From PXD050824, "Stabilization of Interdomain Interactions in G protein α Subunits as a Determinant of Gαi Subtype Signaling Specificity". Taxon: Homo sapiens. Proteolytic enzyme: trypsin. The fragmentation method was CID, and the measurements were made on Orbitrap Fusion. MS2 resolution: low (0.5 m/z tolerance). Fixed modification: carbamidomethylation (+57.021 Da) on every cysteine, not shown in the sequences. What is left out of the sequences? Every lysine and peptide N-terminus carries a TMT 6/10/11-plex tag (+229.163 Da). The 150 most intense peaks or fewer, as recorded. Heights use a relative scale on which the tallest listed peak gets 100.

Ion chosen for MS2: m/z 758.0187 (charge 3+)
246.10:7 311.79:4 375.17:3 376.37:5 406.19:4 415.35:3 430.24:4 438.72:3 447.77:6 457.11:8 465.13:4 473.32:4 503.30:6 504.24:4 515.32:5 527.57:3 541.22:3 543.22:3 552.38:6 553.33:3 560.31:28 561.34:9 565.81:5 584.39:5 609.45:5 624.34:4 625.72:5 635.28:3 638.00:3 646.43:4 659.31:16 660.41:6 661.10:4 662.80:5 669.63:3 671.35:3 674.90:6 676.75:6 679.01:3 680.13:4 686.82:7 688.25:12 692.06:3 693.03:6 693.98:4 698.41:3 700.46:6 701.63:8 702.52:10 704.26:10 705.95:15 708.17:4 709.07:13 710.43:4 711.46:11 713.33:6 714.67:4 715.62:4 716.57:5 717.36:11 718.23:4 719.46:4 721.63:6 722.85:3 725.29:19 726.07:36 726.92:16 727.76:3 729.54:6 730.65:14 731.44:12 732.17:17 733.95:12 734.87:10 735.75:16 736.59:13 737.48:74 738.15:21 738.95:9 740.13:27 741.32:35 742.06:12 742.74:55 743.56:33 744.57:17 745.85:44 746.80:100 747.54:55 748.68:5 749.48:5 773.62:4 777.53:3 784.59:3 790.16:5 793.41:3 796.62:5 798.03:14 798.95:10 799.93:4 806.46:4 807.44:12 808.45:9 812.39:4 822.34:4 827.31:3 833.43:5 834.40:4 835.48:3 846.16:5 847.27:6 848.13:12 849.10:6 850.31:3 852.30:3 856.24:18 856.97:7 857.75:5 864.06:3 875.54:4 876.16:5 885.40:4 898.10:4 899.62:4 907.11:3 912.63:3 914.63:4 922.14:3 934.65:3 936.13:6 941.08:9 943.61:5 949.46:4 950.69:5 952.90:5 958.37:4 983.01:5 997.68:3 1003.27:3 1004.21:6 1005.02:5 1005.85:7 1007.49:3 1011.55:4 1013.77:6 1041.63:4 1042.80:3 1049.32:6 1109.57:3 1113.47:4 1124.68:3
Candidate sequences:
* NAHSATTWS[+79.9663]GQYVGGAEAR (low)
* NAHSATT[+79.9663]WSGQYVGGAEAR (very low)
* NAHSAT[+79.9663]TWSGQYVGGAEAR (very low)
* NAHS[+79.9663]ATTWSGQYVGGAEAR (very low)
Positional isomers that this scan does not fully resolve.
Source protein: Streptavidin (P22629); Protein's organism: Streptomyces avidinii; Neutral mass: 2271.034 Da
Fragment assignments for the leading candidate:
y2	246.10
y3	375.17
b2	415.35
b7++	457.11
y5	503.30
b3	552.38
y6	560.31
y6 isotope	561.34
y7	659.31
y7 isotope	660.41
b5	710.43
b12++	807.44
y8	822.34
b13-H2O++	848.13
y10	1007.49